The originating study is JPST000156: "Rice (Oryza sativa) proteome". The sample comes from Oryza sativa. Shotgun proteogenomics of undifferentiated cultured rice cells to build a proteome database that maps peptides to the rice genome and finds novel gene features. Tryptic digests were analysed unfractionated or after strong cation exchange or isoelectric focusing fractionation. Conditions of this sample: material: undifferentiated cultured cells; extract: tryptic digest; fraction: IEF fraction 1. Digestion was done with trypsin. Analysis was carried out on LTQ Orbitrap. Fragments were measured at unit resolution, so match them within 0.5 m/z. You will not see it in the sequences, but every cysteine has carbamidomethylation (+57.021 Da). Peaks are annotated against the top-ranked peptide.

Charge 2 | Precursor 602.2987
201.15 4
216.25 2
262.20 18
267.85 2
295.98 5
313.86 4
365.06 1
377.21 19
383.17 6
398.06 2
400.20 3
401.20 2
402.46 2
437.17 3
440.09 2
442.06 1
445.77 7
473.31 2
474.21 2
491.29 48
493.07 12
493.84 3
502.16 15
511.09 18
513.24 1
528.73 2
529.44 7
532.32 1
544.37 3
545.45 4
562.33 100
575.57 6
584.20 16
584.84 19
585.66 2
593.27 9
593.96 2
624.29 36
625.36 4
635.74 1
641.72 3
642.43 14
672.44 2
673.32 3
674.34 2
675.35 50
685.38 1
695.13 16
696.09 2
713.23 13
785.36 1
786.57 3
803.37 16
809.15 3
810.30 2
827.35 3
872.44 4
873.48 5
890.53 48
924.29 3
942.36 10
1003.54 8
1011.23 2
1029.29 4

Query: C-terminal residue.
Arginine, R.

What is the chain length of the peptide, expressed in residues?
11 amino acid residues.

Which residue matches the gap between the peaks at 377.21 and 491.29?
Between the peaks lies a gap of 114.08, matching asparagine (N), for which the residue mass is 114.04.

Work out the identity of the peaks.
262.20 y2; 377.21 y3; 491.29 y4; 562.33 y5; 675.35 y6; 803.37 y7; 402.46 y7²⁺; 890.53 y8; 445.77 y8²⁺; 1003.54 y9; 502.16 y9²⁺; 201.15 b2; 642.43 b6; 827.35 b8; 942.36 b9; 473.31 y4-H2O; 544.37 y5-H2O; 872.44 y8-H2O; 873.48 y8-NH3; 383.17 b4-H2O; 624.29 b6-H2O; 593.27 prec-H2O²⁺

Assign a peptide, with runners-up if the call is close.
EAISQIANDSR
P(correct): 99%

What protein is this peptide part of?
Ribosomal protein (OsJ_06480, B9F5C6), residues 122 to 132 (not unique: other genes encoding it, 1).

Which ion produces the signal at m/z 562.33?
The ion observed at m/z 562.33 is y5. It represents the last 5 residues (ANDSR), charge 1+.

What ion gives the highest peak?
The ion y5 accounts for m/z 562.33: the last 5 residues (ANDSR), charge 1+.